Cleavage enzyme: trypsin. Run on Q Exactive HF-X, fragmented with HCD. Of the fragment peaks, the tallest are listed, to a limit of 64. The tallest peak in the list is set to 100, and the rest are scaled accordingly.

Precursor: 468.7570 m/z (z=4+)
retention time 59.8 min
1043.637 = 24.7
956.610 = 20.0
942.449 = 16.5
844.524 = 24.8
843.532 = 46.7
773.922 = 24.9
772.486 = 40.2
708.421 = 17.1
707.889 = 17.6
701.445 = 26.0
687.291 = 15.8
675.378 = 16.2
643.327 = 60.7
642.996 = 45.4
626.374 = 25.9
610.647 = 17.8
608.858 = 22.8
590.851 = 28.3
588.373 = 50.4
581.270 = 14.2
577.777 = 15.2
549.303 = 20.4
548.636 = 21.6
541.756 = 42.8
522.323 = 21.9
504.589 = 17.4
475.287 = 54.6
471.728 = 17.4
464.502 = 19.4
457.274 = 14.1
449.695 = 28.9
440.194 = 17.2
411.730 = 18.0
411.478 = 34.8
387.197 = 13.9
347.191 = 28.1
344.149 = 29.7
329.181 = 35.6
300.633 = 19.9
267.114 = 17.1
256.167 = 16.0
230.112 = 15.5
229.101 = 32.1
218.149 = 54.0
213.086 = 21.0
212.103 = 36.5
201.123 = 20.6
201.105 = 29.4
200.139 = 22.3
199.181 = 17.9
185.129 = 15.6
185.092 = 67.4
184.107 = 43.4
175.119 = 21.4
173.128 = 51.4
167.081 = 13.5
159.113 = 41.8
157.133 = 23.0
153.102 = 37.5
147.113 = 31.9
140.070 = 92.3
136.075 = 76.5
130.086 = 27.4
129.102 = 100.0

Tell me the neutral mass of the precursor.
1870.999 Da, found by subtracting 1.00728 from the m/z and multiplying the difference by 4.

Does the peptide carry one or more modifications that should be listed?
Modifications to report: none.

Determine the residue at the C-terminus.
Lysine, i.e. K.

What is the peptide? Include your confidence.
QTPMYAHSIAALLKEAK
Conf.: 99%

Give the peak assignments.
- y1, 147.113
- y2, 218.149
- y3, 347.191
- y4, 475.287
- y5, 588.373
- y6, 701.445
- y7, 772.486
- y8, 843.532
- y9, 956.610
- y10, 1043.637
- y10(2+), 522.323
- y11(2+), 590.851
- y12(2+), 626.374
- y15(4+), 411.478
- b2, 230.112
- y1-18, 129.102
- y1-17, 130.086
- y2-18, 200.139
- y2-17, 201.123
- y3-18, 329.181
- y4-18, 457.274
- b2-18, 212.103
- b2-17, 213.086
- b4-18, 440.194
- b8-18(2+), 449.695
- b10-18(2+), 541.756
- b11-17(2+), 577.777
- parent-17(4+), 464.502
- int. IA-28, 157.133
- int. IA, 185.129
- int. PM-28, 201.105
- int. PM, 229.101
- int. IAA, 256.167
- int. PMYAHS, 687.291
- Y immonium, 136.075
- y15(4+) iso1, 411.730